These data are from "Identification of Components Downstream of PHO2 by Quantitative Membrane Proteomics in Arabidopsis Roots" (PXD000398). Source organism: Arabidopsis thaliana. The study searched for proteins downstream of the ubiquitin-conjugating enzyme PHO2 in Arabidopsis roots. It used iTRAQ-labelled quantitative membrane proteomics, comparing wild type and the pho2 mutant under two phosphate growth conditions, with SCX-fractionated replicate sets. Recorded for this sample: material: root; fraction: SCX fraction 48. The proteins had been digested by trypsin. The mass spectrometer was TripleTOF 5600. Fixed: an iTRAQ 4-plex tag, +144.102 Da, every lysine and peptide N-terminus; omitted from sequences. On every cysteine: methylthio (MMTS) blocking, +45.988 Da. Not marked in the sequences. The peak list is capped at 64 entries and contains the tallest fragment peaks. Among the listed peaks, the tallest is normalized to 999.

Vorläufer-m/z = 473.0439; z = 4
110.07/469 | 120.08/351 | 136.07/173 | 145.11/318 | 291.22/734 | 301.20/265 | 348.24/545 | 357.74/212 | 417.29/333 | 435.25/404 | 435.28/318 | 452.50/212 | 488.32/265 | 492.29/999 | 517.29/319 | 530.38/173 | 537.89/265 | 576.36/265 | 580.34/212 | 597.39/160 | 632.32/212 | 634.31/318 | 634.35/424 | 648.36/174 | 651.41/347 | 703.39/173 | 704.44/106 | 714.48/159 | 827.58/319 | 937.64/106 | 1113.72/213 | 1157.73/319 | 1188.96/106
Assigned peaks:
145.11	whole tag
291.22	y1+
348.24	y2+
357.74	b4++
435.28	y3+
492.29	y4+
597.39	b3-H2O+
703.39	y7+
714.48	b4+
827.58	b5+
Possible peptides:
* KPTVIFVLGGPGSGK 90%
Modifications: only the fixed ones | Monoisotopic mass: 1888.1511 Da | Bond coverage: 7 of 14 | Measured neutral mass: 1888.146 Da